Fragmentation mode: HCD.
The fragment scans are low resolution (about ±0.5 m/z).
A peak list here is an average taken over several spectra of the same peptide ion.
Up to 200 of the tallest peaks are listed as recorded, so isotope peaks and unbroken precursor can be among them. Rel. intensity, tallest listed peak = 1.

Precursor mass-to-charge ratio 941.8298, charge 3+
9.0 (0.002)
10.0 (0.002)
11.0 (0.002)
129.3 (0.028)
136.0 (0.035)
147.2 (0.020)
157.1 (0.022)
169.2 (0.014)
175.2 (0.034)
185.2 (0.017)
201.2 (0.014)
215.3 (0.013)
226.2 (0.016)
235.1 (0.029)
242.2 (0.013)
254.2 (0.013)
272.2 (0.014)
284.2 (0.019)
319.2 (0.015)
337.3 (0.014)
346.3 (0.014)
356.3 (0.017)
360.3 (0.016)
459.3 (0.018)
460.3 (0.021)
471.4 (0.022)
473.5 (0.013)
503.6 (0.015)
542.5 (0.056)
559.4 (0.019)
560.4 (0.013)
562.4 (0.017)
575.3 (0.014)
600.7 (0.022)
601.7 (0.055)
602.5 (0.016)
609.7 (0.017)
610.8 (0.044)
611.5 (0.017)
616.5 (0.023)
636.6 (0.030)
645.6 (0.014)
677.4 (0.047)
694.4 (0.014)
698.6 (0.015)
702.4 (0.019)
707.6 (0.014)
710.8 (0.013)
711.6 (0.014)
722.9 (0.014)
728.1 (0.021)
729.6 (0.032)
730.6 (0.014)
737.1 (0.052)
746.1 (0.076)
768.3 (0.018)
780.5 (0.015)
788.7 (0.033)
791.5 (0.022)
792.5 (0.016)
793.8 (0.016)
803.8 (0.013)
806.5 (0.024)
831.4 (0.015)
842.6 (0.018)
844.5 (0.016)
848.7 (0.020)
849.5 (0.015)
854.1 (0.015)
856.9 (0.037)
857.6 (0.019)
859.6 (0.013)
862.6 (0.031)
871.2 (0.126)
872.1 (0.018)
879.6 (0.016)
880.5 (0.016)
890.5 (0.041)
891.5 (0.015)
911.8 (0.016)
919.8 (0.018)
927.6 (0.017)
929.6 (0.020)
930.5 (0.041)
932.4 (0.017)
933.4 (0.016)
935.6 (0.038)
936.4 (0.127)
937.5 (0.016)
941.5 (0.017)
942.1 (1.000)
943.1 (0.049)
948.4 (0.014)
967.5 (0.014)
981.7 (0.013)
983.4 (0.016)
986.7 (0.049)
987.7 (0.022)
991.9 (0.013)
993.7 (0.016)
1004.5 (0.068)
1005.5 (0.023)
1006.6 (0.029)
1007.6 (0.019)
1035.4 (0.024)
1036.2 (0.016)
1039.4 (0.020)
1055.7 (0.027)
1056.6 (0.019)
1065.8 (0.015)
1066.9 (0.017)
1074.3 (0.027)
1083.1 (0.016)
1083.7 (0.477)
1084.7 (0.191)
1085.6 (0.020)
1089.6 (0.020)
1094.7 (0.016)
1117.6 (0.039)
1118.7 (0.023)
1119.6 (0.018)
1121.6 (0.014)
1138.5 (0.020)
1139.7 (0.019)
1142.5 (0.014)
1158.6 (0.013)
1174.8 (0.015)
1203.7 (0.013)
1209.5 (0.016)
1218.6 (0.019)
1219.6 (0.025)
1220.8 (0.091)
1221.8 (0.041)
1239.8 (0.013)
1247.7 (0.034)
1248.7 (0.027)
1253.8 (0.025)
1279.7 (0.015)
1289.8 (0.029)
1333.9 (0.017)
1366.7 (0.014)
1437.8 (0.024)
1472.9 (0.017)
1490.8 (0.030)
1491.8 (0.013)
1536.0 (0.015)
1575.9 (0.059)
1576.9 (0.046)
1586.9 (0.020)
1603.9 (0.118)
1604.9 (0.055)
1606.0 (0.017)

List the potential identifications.
- RFEEDNVNITANSLHPGSIITNLLR (confident)

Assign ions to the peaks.
175.2: y(1) | 542.5: y(10)^2+ | 562.4: b(4) | 610.8: y(11)^2+ | 616.5: y(5) | 677.4: b(5) | 729.6: y(6) | 730.6: y(6) isotope | 746.1: b(13)^2+ | 842.6: y(7) | 854.1: y(16)^2+ | 871.2: b(15)^2+ | 890.5: b(7) | 891.5: b(7) isotope | 929.6: y(8) | 986.7: y(9) | 987.7: y(9) isotope | 1004.5: b(8) | 1005.5: b(8) isotope | 1083.7: y(10) | 1084.7: y(10) isotope | 1117.6: b(9) | 1118.7: b(9) isotope | 1218.6: b(10) | 1220.8: y(11) | 1221.8: y(11) isotope | 1289.8: b(11) | 1333.9: y(12) | 1490.8: b(13) | 1491.8: b(13) isotope | 1603.9: b(14) | 1604.9: b(14) isotope

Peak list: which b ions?
b4, b5, b7, b8, b9, b10, b11, b13, b14 and b15.

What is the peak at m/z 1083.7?
For m/z 1083.7, the assignment is y(10): the last 10 residues (PGSIITNLLR), charge 1+.